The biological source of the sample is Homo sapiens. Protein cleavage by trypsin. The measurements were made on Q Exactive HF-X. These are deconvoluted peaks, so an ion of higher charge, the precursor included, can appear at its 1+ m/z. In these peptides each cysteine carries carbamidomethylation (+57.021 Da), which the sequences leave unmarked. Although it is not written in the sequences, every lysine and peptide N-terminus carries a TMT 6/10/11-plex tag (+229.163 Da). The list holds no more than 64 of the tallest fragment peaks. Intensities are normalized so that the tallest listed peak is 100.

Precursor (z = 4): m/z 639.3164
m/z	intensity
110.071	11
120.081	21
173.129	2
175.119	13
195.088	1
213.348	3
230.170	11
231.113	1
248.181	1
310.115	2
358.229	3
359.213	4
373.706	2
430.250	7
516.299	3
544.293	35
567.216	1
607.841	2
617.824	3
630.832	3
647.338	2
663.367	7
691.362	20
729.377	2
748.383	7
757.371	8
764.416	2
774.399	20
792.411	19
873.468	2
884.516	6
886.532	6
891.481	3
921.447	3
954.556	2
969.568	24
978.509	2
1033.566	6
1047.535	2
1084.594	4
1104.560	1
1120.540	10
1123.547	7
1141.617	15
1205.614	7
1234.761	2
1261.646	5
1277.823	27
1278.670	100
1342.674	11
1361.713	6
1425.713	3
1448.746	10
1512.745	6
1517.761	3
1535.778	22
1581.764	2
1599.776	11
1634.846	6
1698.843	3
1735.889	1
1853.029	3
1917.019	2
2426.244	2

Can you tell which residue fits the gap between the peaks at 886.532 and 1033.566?
The gap comes to 147.034. The residue that fits is methionine (M) with oxidation, residue mass 147.035.

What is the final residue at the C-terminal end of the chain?
Residue: arginine (R).

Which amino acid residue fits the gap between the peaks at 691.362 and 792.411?
With a residue mass of 101.048, threonine (T) matches the gap of 101.049.

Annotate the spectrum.
| m/z | ion |
|---|---|
| 175.119 | y1 +R |
| 886.532 | y5 |
| 1033.566 | y6 +M(ox) |
| 1205.614 | y8 +GD |
| 1342.674 | y9 +H |
| 359.213 | b1 +E |
| 430.250 | b2 +A |
| 544.293 | b3 +N |
| 691.362 | b4 +F |
| 792.411 | b5 +T |
| 891.481 | b6 +V |
| 978.509 | b7 +S |
| 969.568 | y6-CH4SO |
| 1084.594 | y7-CH4SO |
| 1141.617 | y8-CH4SO |
| 1278.670 | y9-CH4SO |
| 1425.713 | y10-CH4SO |
| 1512.745 | y11-CH4SO |
| 1599.776 | y12-CH4SO |
| 1698.843 | y13-CH4SO |
| 774.399 | b5-H2O |
| 873.468 | b6-H2O |
| 1047.535 | b8-H2O |
| 516.299 | a3 |
| 663.367 | a4 |
| 764.416 | a5 |
| 310.115 | HGD internal |
| 110.071 | H immonium |
| 120.081 | F immonium |
| 230.170 | intact tag |

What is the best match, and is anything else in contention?
EANFTVSSM(ox)HGDM(ox)PQKER (confidence 99%)